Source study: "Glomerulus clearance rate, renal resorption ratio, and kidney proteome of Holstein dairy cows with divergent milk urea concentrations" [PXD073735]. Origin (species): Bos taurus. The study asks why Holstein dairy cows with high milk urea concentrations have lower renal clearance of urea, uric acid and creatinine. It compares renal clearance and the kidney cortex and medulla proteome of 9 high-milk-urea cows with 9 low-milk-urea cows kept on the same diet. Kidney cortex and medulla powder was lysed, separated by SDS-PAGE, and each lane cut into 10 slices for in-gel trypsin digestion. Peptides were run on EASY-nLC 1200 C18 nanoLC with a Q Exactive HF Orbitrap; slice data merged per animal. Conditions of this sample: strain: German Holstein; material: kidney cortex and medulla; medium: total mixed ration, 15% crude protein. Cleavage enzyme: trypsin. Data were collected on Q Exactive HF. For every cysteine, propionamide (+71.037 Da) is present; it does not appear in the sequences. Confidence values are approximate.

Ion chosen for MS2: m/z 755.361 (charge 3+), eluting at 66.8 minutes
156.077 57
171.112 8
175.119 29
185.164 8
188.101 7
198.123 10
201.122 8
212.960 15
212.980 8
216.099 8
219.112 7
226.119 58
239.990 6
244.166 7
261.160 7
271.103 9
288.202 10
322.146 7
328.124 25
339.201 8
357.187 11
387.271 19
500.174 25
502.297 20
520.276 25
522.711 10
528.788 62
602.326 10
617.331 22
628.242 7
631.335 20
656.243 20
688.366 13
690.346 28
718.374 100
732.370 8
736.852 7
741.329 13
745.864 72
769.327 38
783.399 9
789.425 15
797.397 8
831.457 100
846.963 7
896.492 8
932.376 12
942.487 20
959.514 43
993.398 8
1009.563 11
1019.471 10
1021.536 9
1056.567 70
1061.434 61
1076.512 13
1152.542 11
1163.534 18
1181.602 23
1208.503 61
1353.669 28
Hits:
1) NTCEHIYEFPQLSEDVIR (99%)
Modified residues: only the fixed ones; Formula: C99H150N26O33S; Calculated monoisotopic mass: 2263.0579 Da; Share of listed intensity explained: 60%; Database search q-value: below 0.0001; Source protein: Unc-119 lipid binding chaperone B (UNC119B, A0ABI0NQL8); Protein positions: 202-219; Order taken from the database: N1-T2, C3-H5, Y7-E8
Fragment matches:
y_6 718.374
y_7 831.457
y_9 1056.567
y_9++ 528.788
b_9 1208.503
b_8 1061.434
int. PQ 226.119
y_8 959.514
b_6 769.327
y_1 175.119
y_9-NH3++ 520.276
y_5 631.335
y_4 502.297
y_8-NH3 942.487
b_5 656.243
y_3 387.271
a_6 741.329
y_10++ 602.326
b_8-NH3++ 522.711
int. PQ-CO 198.123
y_2 288.202
int. PQL 339.201
b_2 216.099
int. LS 201.122
a_2 188.101